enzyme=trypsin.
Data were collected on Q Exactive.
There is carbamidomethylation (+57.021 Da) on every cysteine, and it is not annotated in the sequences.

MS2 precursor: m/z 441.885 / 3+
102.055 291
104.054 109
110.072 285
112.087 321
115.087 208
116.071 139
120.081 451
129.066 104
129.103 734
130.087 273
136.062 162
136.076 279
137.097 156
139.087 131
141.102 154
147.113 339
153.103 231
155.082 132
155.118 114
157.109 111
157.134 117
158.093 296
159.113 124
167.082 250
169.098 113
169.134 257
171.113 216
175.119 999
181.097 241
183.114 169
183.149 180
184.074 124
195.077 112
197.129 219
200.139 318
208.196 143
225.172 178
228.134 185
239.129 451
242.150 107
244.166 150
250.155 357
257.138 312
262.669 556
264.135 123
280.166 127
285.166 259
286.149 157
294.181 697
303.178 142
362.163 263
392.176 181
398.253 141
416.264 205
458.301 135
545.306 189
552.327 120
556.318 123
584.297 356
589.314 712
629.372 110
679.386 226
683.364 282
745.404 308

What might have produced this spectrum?
#1 RQLT(+79.97)AEELQR (prob. 99%)

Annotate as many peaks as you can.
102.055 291 E immonium
104.054 109 none
110.072 285 none
112.087 321 R-NH3 immonium
115.087 208 none
116.071 139 none
120.081 451 none
129.066 104 none
129.103 734 none
130.087 273 none
136.062 162 none
136.076 279 none
137.097 156 none
139.087 131 none
141.102 154 none
147.113 339 none
153.103 231 none
155.082 132 none
155.118 114 none
157.109 111 y1-H2O
157.134 117 none
158.093 296 y1-NH3
159.113 124 none
167.082 250 none
169.098 113 none
169.134 257 none
171.113 216 none
175.119 999 y1
181.097 241 none
183.114 169 none
183.149 180 none
184.074 124 none
195.077 112 none
197.129 219 none
200.139 318 none
208.196 143 none
225.172 178 none
228.134 185 none
239.129 451 none
242.150 107 none
244.166 150 none
250.155 357 none
257.138 312 none
262.669 556 none
264.135 123 none
280.166 127 none
285.166 259 b2
286.149 157 y2-NH3
294.181 697 none
303.178 142 y2
362.163 263 none
392.176 181 none
398.253 141 b3
416.264 205 y3
458.301 135 none
545.306 189 y4
552.327 120 b5-H3PO4
556.318 123 none
584.297 356 none
589.314 712 none
629.372 110 none
679.386 226 none
683.364 282 none
745.404 308 none

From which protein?
Mitogen activated protein kinase kinase 2 (mek-2, V5ILY0), residues 487 to 496.

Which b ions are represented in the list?
b2 and b3.